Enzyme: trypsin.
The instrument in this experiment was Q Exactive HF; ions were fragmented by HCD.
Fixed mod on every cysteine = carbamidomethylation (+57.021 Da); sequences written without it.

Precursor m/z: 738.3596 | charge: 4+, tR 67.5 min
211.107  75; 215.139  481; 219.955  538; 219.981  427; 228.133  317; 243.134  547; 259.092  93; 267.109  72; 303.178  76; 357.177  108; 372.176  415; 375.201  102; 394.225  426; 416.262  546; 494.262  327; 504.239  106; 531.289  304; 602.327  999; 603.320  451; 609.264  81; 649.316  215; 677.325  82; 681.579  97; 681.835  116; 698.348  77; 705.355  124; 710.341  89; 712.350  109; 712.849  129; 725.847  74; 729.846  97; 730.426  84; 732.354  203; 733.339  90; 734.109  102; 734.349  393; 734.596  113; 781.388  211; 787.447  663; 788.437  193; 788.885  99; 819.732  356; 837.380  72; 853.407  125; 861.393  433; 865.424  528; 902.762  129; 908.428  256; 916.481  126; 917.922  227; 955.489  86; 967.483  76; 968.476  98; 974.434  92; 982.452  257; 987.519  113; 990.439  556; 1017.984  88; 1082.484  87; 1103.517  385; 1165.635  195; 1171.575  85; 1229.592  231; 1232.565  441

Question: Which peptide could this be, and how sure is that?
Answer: NLEHDLDNLREQVEEEAEGKADLQR [99%]

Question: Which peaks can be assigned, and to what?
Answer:
y2 +QR: 303.178
y3 +L: 416.262
y4 +D: 531.289
y5 +A: 602.327
y6 +K: 730.426
y7 +G: 787.447
y7(2+): 394.225
y8 +E: 916.481
y9 +A: 987.519
y9(2+): 494.262
y18(3+): 705.355
y20(2+) +LD: 1171.575
y20(3+): 781.388
y21(3+) +D: 819.732
y22(3+) +H: 865.424
y22(4+): 649.316
y23(3+) +E: 908.428
y23(4+): 681.579
b2 +NL: 228.133
b3 +E: 357.177
b5 +HD: 609.264
b7 +LD: 837.380
b13(2+): 788.885
b14(2+) +E: 853.407
b15(2+) +E: 917.922
b16(2+) +E: 982.452
b17(2+) +A: 1017.984
b18(2+) +E: 1082.484
b2-NH3: 211.107
prec-NH3(4+): 734.109
internal LE-CO: 215.139
internal LE: 243.134
internal EE: 259.092
internal EH: 267.109
y23(4+) isotope: 681.835